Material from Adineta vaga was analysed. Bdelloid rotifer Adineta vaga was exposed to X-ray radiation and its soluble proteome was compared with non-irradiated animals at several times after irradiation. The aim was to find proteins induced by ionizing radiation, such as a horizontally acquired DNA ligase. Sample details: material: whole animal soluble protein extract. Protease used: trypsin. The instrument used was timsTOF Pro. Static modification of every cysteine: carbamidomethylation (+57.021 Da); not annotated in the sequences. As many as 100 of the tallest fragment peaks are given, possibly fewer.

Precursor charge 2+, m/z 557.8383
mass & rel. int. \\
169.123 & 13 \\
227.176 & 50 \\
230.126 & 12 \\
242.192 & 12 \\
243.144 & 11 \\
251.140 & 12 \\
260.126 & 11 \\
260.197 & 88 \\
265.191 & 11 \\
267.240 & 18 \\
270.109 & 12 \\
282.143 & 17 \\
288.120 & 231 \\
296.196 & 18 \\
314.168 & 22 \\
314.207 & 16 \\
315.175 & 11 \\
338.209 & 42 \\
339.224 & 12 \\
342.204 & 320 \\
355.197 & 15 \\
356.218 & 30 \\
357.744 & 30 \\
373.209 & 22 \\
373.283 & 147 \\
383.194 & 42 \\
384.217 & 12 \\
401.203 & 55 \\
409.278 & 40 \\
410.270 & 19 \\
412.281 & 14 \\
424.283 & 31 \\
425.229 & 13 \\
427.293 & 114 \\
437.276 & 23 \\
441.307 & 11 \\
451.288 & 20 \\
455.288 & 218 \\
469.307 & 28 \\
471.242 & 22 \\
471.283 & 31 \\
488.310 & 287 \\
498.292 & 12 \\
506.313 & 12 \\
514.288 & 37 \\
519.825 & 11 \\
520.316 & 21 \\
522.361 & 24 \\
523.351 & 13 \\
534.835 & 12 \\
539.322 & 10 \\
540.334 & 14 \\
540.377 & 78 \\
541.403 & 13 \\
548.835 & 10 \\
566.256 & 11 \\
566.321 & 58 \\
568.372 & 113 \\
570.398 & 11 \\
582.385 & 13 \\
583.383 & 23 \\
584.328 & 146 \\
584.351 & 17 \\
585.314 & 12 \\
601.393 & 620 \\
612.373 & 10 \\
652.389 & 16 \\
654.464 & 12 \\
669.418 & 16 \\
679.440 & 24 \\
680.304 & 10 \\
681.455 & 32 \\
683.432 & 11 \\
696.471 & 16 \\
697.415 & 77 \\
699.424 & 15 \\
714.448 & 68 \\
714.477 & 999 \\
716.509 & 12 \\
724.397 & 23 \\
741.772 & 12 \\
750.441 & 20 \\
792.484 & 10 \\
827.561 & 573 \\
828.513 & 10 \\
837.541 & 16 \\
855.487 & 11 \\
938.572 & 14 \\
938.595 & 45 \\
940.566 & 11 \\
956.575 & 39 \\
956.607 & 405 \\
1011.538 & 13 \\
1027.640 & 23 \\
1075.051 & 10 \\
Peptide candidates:
1. SAEILLS(fo)LLK, probability 90%
Calculated monoisotopic mass: 1113.6645 Da
Share of listed intensity explained: 73%
Bonds covered: 8 of 9
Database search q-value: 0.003
Measured neutral mass: 1113.662 Da
Fragment annotation: 227.176 [internal IL], 260.126 [a(3)], 260.197 [y(2)], 270.109 [b(3)-H2O], 288.120 [b(3)], 338.209 [internal EIL-H2O], 342.204 [internal LLS(fo)], 356.218 [internal EIL], 357.744 [y(6)++], 373.209 [a(4)], 373.283 [y(3)], 383.194 [b(4)-H2O], 401.203 [b(4)], 455.288 [internal ILLS(fo)], 471.283 [y(4)-NH3], 488.310 [y(4)], 514.288 [b(5)], 548.835 [prec-H2O++], 583.383 [y(5)-H2O], 601.393 [y(5)], 696.471 [y(6)-H2O], 714.477 [y(6)], 724.397 [b(7)-H2O], 827.561 [y(7)], 855.487 [b(8)], 938.595 [y(8)-H2O], 956.607 [y(8)], 1027.640 [y(9)]